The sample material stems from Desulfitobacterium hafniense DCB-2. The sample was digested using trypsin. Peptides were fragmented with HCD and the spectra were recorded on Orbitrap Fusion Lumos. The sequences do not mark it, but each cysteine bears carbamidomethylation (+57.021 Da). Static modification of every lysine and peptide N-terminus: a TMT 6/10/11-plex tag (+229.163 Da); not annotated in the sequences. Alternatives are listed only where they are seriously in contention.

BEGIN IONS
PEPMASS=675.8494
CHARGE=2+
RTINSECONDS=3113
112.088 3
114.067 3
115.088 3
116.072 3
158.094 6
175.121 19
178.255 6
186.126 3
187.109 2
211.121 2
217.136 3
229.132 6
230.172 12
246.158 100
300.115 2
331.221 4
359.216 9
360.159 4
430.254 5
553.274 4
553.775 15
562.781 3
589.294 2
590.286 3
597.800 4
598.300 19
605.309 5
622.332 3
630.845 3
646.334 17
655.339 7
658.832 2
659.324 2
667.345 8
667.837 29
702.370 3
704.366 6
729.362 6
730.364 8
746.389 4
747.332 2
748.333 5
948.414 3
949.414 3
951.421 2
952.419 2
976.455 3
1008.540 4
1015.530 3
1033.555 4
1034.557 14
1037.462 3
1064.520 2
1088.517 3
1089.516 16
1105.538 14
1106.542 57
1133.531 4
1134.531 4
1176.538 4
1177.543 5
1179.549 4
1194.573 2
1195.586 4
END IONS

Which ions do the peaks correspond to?
175.12 -> y1 | 246.16 -> y2 | 605.31 -> y5 | 359.22 -> b1 | 430.25 -> b2 | 590.29 -> b3 | 746.39 -> b4 | 1105.54 -> b7 | 553.27 -> b7++ | 158.09 -> y1-NH3 | 229.13 -> y2-NH3 | 729.36 -> b4-NH3 | 1088.52 -> b7-NH3 | 331.22 -> a1 | 360.16 -> int. PFD | 112.09 -> immonium R-NH3 | 230.17 -> intact tag

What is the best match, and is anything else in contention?
EACRPFDAR
Match probability: 98%
Next best: none found

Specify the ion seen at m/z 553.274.
m/z 553.274 is due to b7++, that is, the first 7 residues (EACRPFD), charge 2+.

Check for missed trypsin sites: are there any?
No missed cleavages.